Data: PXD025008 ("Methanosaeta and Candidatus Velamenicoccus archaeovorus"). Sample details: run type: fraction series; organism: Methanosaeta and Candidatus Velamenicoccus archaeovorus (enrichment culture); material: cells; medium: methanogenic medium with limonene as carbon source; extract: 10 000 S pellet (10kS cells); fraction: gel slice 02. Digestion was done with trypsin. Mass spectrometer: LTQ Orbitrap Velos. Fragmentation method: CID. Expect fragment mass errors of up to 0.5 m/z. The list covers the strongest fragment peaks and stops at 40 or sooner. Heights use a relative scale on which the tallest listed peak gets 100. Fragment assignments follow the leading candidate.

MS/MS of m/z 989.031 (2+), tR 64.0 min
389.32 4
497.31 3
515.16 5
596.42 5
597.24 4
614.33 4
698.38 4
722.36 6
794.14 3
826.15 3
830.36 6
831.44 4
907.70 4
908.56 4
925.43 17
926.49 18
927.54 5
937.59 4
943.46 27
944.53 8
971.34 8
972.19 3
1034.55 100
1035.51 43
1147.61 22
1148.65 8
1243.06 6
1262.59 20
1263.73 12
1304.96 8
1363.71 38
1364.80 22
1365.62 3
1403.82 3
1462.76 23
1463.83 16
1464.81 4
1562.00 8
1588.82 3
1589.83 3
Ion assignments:
389.32: y3
722.36: y6
937.59: y8
1034.55: y9
1147.61: y10
1262.59: y11
1363.71: y12
1462.76: y13
1562.00: y14
515.16: b5
614.33: b6
830.36: b8
943.46: b9
1588.82: b15
497.31: b5-H2O
596.42: b6-H2O
698.38: b7-NH3
925.43: b9-H2O
926.49: b9-NH3
831.44: b8 iso1
927.54: b9-NH3 iso1
944.53: b9 iso1
1035.51: y9 iso1
1148.65: y10 iso1
1263.73: y11 iso1
1364.80: y12 iso1
1463.83: y13 iso1
1589.83: b15 iso1
Match: TNSLVVTDIPSQFSVIEK
ID confidence: high, 99%
Modifications: none; Observed mass: 1976.047 Da; Stretches of unproven order: T1-L4, S11-Q12, F13-V15, I16-K18